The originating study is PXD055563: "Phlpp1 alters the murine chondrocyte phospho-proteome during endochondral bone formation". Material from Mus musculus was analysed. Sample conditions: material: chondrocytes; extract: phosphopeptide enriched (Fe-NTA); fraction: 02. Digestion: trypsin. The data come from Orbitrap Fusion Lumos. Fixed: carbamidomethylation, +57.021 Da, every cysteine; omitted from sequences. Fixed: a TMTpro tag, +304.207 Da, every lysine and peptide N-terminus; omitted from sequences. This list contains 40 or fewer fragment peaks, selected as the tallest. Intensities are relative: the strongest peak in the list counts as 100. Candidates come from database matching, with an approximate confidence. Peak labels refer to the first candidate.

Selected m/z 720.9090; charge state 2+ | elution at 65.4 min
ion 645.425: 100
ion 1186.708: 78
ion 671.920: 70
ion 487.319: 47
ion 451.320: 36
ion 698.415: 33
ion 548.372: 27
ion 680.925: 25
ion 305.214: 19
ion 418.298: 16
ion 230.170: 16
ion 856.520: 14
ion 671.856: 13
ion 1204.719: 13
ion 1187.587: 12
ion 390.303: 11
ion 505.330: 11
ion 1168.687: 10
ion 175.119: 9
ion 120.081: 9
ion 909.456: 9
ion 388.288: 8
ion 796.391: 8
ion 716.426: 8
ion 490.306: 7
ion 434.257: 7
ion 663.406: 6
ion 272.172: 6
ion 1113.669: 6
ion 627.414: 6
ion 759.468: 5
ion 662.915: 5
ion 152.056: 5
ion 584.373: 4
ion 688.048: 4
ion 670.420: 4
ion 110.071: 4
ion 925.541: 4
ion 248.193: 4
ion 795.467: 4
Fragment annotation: 645.425 y3+ | 671.920 parent-H3PO4++ | 487.319 b2-H3PO4+ | 451.320 y1+ | 698.415 b4-H3PO4+ | 548.372 y2+ | 305.214 intact tag | 418.298 b1+ | 856.520 y5+ | 390.303 a1+ | 796.391 b4+ | 627.414 y3-H2O+ | 759.468 y4+ | 584.373 b3-H3PO4+ | 925.541 y6-H3PO4+ | 795.467 b5-H3PO4+
Best match: LS(+79.97)PNPPK (firm, 99%)
Mods: phosphorylation on S2 | Chemical formula: C50[13C]14H108N11[15N]4O19P | Calculated mass: 1439.8035 Da | Share of listed intensity explained: 59% | Backbone bonds with an ion: 6 of 6 | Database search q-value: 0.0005